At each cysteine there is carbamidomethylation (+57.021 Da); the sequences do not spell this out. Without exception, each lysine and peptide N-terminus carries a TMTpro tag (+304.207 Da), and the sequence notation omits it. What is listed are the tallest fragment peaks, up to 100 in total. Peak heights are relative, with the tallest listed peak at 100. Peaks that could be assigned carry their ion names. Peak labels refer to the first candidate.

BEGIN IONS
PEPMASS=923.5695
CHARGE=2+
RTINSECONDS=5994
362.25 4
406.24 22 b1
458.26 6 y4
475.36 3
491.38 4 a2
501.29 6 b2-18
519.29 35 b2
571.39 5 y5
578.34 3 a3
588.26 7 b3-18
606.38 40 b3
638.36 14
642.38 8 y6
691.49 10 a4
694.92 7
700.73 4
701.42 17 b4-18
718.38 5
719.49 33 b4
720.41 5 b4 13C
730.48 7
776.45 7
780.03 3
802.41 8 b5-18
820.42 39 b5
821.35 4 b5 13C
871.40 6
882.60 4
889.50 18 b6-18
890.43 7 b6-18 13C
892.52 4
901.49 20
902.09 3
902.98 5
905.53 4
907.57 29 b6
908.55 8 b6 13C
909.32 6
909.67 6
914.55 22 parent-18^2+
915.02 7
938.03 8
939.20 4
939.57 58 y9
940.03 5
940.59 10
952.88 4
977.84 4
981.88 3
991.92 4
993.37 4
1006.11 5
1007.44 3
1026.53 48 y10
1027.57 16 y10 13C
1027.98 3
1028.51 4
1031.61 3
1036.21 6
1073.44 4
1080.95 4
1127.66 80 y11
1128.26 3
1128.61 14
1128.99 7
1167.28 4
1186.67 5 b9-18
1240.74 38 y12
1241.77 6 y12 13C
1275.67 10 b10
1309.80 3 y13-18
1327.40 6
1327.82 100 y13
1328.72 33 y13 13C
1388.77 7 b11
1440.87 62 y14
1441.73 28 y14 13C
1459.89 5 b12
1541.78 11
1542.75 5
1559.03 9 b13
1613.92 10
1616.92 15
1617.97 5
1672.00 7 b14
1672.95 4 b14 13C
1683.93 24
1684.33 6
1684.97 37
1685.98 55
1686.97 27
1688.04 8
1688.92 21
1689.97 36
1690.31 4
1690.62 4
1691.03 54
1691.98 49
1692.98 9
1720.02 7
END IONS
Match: TISLTSPSLALAVIR
Confidence: 99%
Modified residues: only the fixed ones | Calculated monoisotopic mass: 1845.1260 Da | Error: -0.8 ppm | Matched intensity: 58% | Bonds covered: 12 of 14 | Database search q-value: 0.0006 | Organism: Macaca mulatta | Precursor neutral mass: 1845.124 Da

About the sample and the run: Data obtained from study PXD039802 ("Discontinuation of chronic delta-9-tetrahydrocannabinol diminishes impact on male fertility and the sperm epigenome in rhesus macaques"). The sample analysed here came from Macaca mulatta. The digest was prepared with trypsin. Analysis was carried out on Orbitrap Fusion. Fragment tolerance: 0.5 m/z.